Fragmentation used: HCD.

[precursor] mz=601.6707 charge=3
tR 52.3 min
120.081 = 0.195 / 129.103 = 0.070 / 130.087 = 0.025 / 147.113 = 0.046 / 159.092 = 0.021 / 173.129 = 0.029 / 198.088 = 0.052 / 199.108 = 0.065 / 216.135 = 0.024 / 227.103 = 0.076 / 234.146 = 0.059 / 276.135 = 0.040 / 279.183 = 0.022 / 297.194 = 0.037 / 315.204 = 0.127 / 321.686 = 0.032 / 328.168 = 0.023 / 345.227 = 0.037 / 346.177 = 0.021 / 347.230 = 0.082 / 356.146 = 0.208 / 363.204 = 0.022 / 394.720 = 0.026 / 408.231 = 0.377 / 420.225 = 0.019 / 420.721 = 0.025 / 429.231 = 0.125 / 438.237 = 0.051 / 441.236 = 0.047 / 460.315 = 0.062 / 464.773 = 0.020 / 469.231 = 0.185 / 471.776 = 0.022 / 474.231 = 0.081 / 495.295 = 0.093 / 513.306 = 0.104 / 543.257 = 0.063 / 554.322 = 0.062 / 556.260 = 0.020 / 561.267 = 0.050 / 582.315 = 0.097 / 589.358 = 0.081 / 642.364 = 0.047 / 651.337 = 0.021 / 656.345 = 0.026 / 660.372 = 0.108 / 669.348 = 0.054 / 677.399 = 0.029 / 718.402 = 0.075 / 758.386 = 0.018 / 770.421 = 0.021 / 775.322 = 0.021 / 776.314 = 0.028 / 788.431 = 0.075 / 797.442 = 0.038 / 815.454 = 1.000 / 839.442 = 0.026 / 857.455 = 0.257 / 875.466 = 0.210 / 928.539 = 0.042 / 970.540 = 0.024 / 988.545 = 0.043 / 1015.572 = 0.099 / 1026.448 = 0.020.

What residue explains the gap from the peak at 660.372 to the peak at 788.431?
The interval measures 128.059 and matches glutamine (Q), residue mass 128.059.

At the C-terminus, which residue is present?
It is lysine (K).

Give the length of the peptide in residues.
The peptide is 16 residues long.

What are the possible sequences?
KSVPTFQSLPEEILSK
Probability: 0.99

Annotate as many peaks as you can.
120.081: imm. F | 129.103: y1-H2O | 130.087: y1-NH3 | 147.113: y1 | 199.108: b2-NH3 | 216.135: b2 | 227.103: internal PE | 234.146: y2 | 276.135: internal FQ | 297.194: b3-H2O | 315.204: b3 | 321.686: b6-H2O 2+ | 328.168: internal PTF-H2O | 346.177: internal PTF | 347.230: y3 | 356.146: internal PEE | 394.720: b7 2+ | 408.231: y7 2+ | 429.231: b8-H2O 2+ | 438.237: b8 2+ | 460.315: y4 | 464.773: y8 2+ | 469.231: internal LPEE | 495.295: b5-H2O | 513.306: b5 | 561.267: internal PTFQS | 582.315: internal PEEIL | 589.358: y5 | 642.364: b6-H2O | 660.372: b6 | 669.348: internal PEEILS | 718.402: y6 | 770.421: b7-H2O | 788.431: b7 | 797.442: y7-H2O | 815.454: y7 | 857.455: b8-H2O | 875.466: b8 | 928.539: y8 | 970.540: b9-H2O | 988.545: b9 | 1015.572: y9

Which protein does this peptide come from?
cGMP-dependent protein kinase 1 (PRKG1, Q13976), residues 217 to 232.

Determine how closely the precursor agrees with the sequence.
Calculated m/z: 601.6681; error: +4.3 ppm.

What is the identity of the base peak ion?
Identity of m/z 815.454: y7 - the last 7 residues (PEEILSK), charge 1+.

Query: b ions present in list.
b2, b3, b5, b6, b7, b8 and b9.